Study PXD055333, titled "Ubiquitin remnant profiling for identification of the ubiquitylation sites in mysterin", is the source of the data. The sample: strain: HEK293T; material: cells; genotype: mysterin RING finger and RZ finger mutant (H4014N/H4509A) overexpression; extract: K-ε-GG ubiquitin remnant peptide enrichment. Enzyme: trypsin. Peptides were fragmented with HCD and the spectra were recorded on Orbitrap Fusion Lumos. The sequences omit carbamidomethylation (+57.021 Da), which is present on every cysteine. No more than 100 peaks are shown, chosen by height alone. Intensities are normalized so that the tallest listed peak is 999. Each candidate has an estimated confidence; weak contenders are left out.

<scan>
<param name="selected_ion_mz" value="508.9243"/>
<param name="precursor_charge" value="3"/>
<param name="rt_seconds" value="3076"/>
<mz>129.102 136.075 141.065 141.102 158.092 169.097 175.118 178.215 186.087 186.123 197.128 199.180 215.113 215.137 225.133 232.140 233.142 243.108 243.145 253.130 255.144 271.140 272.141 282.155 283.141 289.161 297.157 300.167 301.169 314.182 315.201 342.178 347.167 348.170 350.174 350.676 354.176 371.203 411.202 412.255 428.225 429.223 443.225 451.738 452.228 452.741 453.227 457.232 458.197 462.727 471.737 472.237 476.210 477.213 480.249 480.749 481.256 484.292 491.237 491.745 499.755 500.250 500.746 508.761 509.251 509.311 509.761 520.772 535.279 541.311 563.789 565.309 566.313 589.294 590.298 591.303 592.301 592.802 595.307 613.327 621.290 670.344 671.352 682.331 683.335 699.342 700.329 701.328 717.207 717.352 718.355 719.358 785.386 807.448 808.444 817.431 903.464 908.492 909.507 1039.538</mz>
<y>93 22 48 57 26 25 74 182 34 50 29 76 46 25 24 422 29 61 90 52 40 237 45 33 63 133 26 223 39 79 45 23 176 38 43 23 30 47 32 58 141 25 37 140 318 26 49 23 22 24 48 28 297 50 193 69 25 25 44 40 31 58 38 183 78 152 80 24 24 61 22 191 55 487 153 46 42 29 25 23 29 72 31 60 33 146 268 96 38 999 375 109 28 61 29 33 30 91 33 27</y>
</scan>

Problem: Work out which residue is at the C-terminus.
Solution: Arginine, i.e. R.

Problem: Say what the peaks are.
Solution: 175.118 -> y1 | 232.140 -> y2 | 289.161 -> y3 | 452.228 -> y4 | 565.309 -> y5 | 807.448 -> y6 | 908.492 -> y7 | 1039.538 -> y8 | 563.789 -> y9(2+) | 670.344 -> y12(2+) | 186.087 -> b3 | 243.108 -> b4 | 342.178 -> b5 | 215.113 -> y2-NH3 | 158.092 -> a3 | 314.182 -> a5 | 136.075 -> Imm-Y | 233.142 -> y2 13C | 453.227 -> y4 13C | 566.313 -> y5 13C | 808.444 -> y6 13C

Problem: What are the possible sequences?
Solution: GGAGVGSMTK[GG]IYGGR
Estimated probability: 99%
Close rivals: nothing close

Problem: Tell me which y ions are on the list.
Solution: y1, y2, y3, y4, y5, y6, y7, y8, y9 and y12.